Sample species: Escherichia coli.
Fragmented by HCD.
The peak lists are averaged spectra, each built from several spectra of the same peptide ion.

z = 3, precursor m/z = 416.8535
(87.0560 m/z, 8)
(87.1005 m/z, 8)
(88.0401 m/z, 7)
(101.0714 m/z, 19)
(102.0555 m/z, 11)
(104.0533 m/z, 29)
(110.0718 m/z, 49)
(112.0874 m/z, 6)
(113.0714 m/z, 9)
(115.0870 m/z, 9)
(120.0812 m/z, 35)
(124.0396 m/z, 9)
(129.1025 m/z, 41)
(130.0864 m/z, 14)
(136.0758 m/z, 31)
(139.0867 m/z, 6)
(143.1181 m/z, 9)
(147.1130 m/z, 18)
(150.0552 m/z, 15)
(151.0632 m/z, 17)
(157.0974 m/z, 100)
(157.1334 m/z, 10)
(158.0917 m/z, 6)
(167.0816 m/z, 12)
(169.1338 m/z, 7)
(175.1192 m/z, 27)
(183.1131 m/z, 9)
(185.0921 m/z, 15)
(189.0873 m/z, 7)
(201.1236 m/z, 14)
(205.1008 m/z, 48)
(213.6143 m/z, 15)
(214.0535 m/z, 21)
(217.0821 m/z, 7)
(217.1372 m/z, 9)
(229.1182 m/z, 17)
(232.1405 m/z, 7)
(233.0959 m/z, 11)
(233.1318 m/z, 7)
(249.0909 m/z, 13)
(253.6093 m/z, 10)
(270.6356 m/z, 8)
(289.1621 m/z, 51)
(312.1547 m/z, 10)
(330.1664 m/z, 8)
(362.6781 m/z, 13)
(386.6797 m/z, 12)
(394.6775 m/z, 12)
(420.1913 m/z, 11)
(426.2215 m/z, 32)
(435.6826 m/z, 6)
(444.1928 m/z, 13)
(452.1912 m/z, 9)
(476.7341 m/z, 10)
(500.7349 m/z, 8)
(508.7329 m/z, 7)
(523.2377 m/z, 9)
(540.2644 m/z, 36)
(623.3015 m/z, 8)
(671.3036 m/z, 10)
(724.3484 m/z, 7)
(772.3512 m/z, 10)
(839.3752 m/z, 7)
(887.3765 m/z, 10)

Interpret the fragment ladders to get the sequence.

Taking the precursor at m/z 416.8535 with its charge of 3+, we get a neutral mass of 1247.539 Da.

The y series is read from the C-terminus and starts from water plus a proton (19.018):
y1 175.1192: +156.1014 = R
y2 232.1405: +57.0213 = G
y3 289.1621: +57.0216 = G
y4 426.2215: +137.0594 = H
y5 540.2644: +114.0429 = N
y6 671.3036: +131.0392 = M
y7 772.3512: +101.0476 = T
y8 887.3765: +115.0253 = D
Intact peptide (MH+) less the final y ion: 361.17 = a gap (residues unknown)

Reading, N- to C-terminus: {361.17}DTMNHGGR (unresolved stretches are given as masses).

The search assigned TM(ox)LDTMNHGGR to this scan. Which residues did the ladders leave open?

TM(ox)L accounts for the 361.17 gap (calc. 361.167).
Whole peptide: calculated 1247.539 Da, measured 1247.539.

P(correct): 0.99
Annotated peaks: 87.0560 [imm(N)], 88.0401 [imm(D)], 104.0533 [imm(M)], 110.0718 [imm(H)], 112.0874 [imm(R-NH3)], 158.0917 [y1-NH3], 175.1192 [y1], 185.0921 [b2-CH4SO], 205.1008 [y4-NH3²⁺], 213.6143 [y4²⁺], 232.1405 [y2], 249.0909 [b2], 270.6356 [y5²⁺], 289.1621 [y3], 312.1547 [int LDT-H2O], 330.1664 [int LDT], 386.6797 [y7²⁺], 426.2215 [y4], 435.6826 [y8-NH3²⁺], 444.1928 [y8²⁺], 500.7349 [y9²⁺], 523.2377 [y5-NH3], 540.2644 [y5], 671.3036 [y6], 772.3512 [y7], 887.3765 [y8]